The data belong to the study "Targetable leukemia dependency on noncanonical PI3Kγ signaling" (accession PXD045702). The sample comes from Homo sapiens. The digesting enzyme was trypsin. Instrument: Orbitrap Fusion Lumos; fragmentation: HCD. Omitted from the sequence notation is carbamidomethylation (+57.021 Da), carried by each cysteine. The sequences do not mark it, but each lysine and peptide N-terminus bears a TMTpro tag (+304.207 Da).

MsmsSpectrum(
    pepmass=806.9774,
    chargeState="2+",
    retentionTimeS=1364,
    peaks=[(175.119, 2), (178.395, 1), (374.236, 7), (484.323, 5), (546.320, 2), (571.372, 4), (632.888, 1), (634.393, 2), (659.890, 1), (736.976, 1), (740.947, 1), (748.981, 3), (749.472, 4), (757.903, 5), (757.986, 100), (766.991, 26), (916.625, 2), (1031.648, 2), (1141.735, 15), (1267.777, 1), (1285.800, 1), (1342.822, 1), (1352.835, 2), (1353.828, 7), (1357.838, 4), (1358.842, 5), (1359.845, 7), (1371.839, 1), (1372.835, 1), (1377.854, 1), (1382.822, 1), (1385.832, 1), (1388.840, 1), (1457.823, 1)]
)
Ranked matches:
#1 S(+79.97)PQKPIVR 99%
Modifications: phosphorylation on S1 | Formula: C57[13C]14H124N15[15N]4O20P | Error: +2.7 ppm | Share of listed intensity explained: 58% | Protein: Serine/threonine-protein kinase B-raf (BRAF, P15056) | Protein's organism: Homo sapiens
Identified fragments: 175.12 = y1 | 484.32 = y4 | 916.63 = y5 | 1141.74 = y7 | 571.37 = y7++ | 1031.65 = b4-H3PO4 | 757.99 = prec-H3PO4++